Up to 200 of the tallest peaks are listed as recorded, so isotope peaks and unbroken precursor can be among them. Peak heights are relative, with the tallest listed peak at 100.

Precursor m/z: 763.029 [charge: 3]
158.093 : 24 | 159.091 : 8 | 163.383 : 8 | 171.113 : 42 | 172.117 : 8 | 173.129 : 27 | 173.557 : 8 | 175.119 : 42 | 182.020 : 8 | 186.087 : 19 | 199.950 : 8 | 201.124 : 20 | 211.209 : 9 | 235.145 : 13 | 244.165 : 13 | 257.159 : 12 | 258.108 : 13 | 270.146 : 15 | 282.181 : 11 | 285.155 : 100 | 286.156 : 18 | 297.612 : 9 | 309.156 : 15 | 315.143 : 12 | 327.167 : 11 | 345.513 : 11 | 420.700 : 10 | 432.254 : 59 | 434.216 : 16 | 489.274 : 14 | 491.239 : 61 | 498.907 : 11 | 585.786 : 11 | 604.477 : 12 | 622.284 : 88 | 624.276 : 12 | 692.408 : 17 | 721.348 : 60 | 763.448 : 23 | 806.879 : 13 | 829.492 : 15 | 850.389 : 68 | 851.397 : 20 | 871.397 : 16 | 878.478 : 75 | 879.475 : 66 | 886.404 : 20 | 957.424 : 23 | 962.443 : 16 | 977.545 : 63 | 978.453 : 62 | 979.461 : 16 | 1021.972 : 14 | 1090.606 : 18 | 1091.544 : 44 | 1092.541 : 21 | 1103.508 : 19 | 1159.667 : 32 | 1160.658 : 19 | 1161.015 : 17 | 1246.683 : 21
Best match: NAVFSPSMFGSALQEVMGMQR
Certainty: very strong
Close rivals: -
Formula: C98H155N27O30S3 | Bonds covered: 10 of 20 | Taxon: Homo sapiens | Residues whose order the peaks leave open: N1-A2, F4-A12, M19-Q20
Assignments: 285.16: b3, 622.28: y5, 850.39: y7, 978.45: y8, 491.24: y4, 721.35: y6, 1091.54: y9, 175.12: y1, 171.11: internal AV, 158.09: a2, 1092.54: y9 M+1, 851.40: y7 M+1, 186.09: b2, 286.16: b3 M+1, 979.46: y8 M+1, 434.22: y3, 258.11: internal QE, 257.16: a3, 172.12: internal AV M+1

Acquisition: Sample source (organism): Homo sapiens. Sample conditions: strain: LoVo. Protein digestion was performed with trypsin. These are HCD spectra.